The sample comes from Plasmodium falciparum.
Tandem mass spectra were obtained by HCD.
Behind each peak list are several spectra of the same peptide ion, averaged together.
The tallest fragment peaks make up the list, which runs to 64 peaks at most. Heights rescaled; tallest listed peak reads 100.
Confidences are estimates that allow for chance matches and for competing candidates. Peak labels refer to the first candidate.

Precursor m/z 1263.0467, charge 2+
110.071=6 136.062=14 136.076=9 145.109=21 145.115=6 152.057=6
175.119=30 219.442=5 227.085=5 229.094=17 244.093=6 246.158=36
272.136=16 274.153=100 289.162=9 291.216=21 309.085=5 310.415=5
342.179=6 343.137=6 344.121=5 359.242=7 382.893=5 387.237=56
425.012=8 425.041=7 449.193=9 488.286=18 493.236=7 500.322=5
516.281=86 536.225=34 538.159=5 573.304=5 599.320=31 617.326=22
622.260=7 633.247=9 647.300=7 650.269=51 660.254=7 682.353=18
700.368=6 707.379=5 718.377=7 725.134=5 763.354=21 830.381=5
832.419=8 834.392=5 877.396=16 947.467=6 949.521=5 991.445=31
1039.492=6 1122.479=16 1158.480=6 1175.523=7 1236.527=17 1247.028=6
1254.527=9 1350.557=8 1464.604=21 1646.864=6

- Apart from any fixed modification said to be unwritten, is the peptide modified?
  Yes, record an iTRAQ 4-plex tag on the N-terminus and carbamidomethylation on C18.

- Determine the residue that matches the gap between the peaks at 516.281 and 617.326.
  The interval measures 101.045 and matches threonine (T), residue mass 101.048.

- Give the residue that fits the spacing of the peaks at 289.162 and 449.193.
  The gap is 160.031, which matches cysteine (C) with carbamidomethylation, residue mass 160.031.

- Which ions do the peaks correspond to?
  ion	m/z
y1	175.119
y2	289.162
y3	449.193
y4	536.225
y5	650.269
y6	763.354
y7	877.396
y8	991.445
y9	1122.479
y10	1236.527
y11	1350.557
y12	1464.604
b1	274.153
b2	387.237
b3	516.281
b4	617.326
b5	718.377
b6	832.419
b9	1175.523
y2-17	272.136
y5-17	633.247
b4-18	599.320
b5-18	700.368
a1	246.158
a2	359.242
a3	488.286
p-17^2	1254.527
int NN	229.094
int NNI	342.179
int NNN	343.137
int NND	344.121
cleaved tag	145.109

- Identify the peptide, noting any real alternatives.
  {"(+144.10)-EIETTNNDNNNMNNINSC(+57.02)NR": "99%"}

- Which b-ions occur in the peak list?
  b1, b2, b3, b4, b5, b6 and b9.

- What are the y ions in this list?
  y1, y2, y3, y4, y5, y6, y7, y8, y9, y10, y11 and y12.

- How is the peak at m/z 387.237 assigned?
  m/z 387.237 is b2: the first 2 residues (EI), charge 1+.